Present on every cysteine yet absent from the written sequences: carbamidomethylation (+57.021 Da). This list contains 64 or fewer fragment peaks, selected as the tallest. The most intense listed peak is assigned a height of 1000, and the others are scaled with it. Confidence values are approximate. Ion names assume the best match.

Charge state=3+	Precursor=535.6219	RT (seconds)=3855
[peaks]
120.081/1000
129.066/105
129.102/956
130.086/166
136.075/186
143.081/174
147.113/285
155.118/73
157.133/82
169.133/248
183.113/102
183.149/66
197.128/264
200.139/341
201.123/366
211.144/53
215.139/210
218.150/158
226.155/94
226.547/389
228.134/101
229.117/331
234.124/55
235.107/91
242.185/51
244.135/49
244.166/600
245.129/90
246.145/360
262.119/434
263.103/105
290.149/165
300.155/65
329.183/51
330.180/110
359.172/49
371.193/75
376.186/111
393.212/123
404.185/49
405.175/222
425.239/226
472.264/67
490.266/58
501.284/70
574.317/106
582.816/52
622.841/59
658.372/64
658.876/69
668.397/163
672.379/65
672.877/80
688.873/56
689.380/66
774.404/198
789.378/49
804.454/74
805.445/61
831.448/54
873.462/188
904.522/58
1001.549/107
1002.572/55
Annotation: 120.081 -> F immonium; 129.102 -> y1-18; 130.086 -> y1-17; 147.113 -> y1; 200.139 -> y2-18; 201.123 -> a2; 218.150 -> y2; 229.117 -> b2; 329.183 -> y3-18; 371.193 -> internal QEI; 376.186 -> internal DFL; 501.284 -> y9^2; 622.841 -> y11-17^2; 688.873 -> y12^2; 689.380 -> y12^2 isotope; 774.404 -> y7; 873.462 -> y8; 1001.549 -> y9
Best hit: VEDFLKVGQEIEAK (confidence 0.90)
Molecular formula: C72H117N17O24
Error: -1.2 ppm
Explained intensity: 43%
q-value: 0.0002

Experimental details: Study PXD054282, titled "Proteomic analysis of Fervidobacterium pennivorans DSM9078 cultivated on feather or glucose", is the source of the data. Derived from Fervidobacterium pennivorans DSM 9078. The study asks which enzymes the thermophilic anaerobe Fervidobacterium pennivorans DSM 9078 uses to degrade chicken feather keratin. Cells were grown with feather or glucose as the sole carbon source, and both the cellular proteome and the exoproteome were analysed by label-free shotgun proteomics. Sample conditions: strain: DSM 9078; genome: CP003260. The protein sample was treated with trypsin for digestion. Instrument of acquisition: Orbitrap Exploris 480.